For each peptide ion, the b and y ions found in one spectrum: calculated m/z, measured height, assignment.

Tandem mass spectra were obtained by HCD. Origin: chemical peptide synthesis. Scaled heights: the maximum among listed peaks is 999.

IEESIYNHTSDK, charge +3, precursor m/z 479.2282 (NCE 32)
[
864.385 : 999 y7
243.134 : 909 b2
532.754 : 596 y9++
701.321 : 547 y6
432.696 : 524 y7++
597.275 : 505 y10++
450.219 : 417 y4
147.113 : 410 y1
587.278 : 398 y5
661.797 : 389 y11++
489.238 : 325 y8++
349.172 : 279 y3
1064.501 : 249 y9
262.140 : 170 y2
977.469 : 163 y8
294.143 : 88 y5++
351.164 : 70 y6++
372.177 : 53 b3
459.209 : 52 b4
849.399 : 19 b7
]

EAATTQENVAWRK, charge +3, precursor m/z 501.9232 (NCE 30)
[
566.299 : 999 y9++
616.823 : 531 y10++
652.341 : 471 y11++
560.330 : 422 y4
515.775 : 309 y8++
147.113 : 215 y1
902.484 : 164 y7
489.293 : 163 y3
773.442 : 154 y6
451.746 : 118 y7++
659.399 : 99 y5
201.087 : 95 b2
303.214 : 78 y2
687.860 : 71 y12++
1030.543 : 52 y8
280.669 : 51 y4++
387.224 : 28 y6++
]

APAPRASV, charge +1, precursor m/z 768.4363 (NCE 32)
[
529.309 : 999 y5
493.288 : 838 b5
651.357 : 364 b7
169.097 : 277 b2
564.325 : 268 b6
600.346 : 185 y6
337.187 : 95 b4
240.134 : 80 b3
]

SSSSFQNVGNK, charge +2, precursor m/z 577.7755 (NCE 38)
[
659.347 : 999 y6
175.071 : 930 b2
893.448 : 909 y8
980.480 : 869 y9
147.113 : 853 y1
531.289 : 803 y5
318.177 : 799 y3
806.416 : 676 y7
417.246 : 309 y4
403.711 : 262 y7++
261.156 : 241 y2
]

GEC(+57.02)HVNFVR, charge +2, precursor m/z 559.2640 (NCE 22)
[
466.232 : 999 y7++
535.299 : 368 y4
634.367 : 270 y5
583.229 : 251 b5
771.426 : 226 y6
175.119 : 153 y1
484.161 : 150 b4
386.217 : 120 y6++
347.102 : 116 b3
943.409 : 108 b8
931.457 : 89 y7
530.753 : 68 y8++
421.256 : 62 y3
697.272 : 57 b6
187.071 : 54 b2
844.341 : 40 b7
274.187 : 36 y2
]

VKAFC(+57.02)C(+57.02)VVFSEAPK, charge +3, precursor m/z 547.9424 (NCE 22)
[
678.346 : 999 y6
777.414 : 490 y7
865.406 : 354 b7
531.277 : 266 y5
433.207 : 262 b7++
766.337 : 158 b6
339.676 : 146 y6++
482.741 : 146 b8++
383.672 : 128 b6++
964.474 : 113 b8
389.211 : 88 y7++
244.166 : 70 y2
444.245 : 46 y4
228.171 : 40 b2
876.483 : 37 y8
606.307 : 36 b5
315.203 : 32 y3
598.776 : 31 y10++
556.275 : 26 b9++
518.760 : 23 y9++
771.876 : 23 y13++
707.828 : 15 y12++
599.791 : 12 b10++
266.142 : 10 y5++
303.657 : 8 b5++
299.208 : 7 b3
438.745 : 7 y8++
147.113 : 7 y1
1036.513 : 6 y9
672.310 : 5 y11++
664.312 : 5 b11++
1111.543 : 4 b9
699.831 : 3 b12++
748.357 : 2 b13++
]

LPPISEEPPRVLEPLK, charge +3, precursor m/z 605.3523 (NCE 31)
[
802.456 : 999 y14++
211.144 : 271 b2
697.388 : 238 y12++
357.250 : 200 y3
1048.651 : 128 y9
524.829 : 127 y9++
147.113 : 113 y1
753.930 : 99 y13++
777.930 : 83 b14++
1393.769 : 67 y12
850.983 : 61 y15++
308.197 : 28 b3
589.351 : 26 y10++
653.872 : 23 y11++
729.404 : 22 b13++
1457.800 : 22 b13
1177.694 : 22 y10
260.197 : 18 y2
486.292 : 14 y4
951.599 : 12 y8
608.340 : 11 b11++
1306.737 : 8 y11
599.376 : 8 y5
1506.853 : 7 y13
766.398 : 6 b7
421.281 : 5 b4
]

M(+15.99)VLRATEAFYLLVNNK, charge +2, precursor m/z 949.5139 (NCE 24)
[
375.199 : 999 y3
656.342 : 804 b11++
656.351 : 804 y11++
474.267 : 686 y4
587.351 : 629 y5
1523.829 : 613 b13
1311.677 : 596 b11
1311.694 : 596 y11
1035.529 : 523 b9
599.800 : 520 b10++
1424.761 : 456 b12
261.156 : 453 y2
1198.593 : 391 b10
712.884 : 309 b12++
147.113 : 278 y1
876.461 : 249 b15++
888.461 : 230 b8
863.499 : 208 y7
518.268 : 178 b9++
817.424 : 166 b7
700.435 : 161 y6
762.418 : 161 b13++
688.381 : 142 b6
1637.872 : 138 b14
1081.604 : 121 y9
]

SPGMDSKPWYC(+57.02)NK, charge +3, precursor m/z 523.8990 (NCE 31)
[
693.302 : 999 y11++
867.382 : 731 y6
434.195 : 409 y6++
185.092 : 294 b2
599.271 : 220 y9++
541.758 : 211 y8++
584.250 : 203 y4
664.792 : 172 y10++
242.114 : 162 b3
421.186 : 129 y3
770.329 : 112 y5
741.829 : 96 y12++
147.113 : 85 y1
488.181 : 82 b5
261.156 : 75 y2
498.242 : 60 y7++
703.308 : 35 b7
1197.536 : 28 y9
373.154 : 25 b4
1082.509 : 22 y8
995.477 : 20 y7
575.213 : 11 b6
400.684 : 6 b8++
]

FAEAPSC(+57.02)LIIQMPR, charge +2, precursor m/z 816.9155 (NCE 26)
[
1214.638 : 999 y10
607.823 : 562 y10++
348.155 : 306 b3
219.113 : 300 b2
419.193 : 241 b4
644.355 : 217 y5
1285.676 : 203 y11
643.341 : 192 y11++
1117.586 : 135 y9
757.439 : 118 y6
531.271 : 99 y4
272.172 : 96 y2
1030.554 : 96 y8
403.212 : 82 y3
175.119 : 69 y1
]

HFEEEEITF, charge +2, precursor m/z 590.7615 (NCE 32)
[
801.305 : 999 b6
166.086 : 673 y1
267.134 : 626 y2
914.389 : 292 b7
672.262 : 269 b5
285.135 : 264 b2
543.220 : 148 b4
508.222 : 105 b8++
414.177 : 88 b3
1015.437 : 62 b8
896.388 : 44 y7
767.346 : 22 y6
336.635 : 7 b5++
401.156 : 6 b6++
]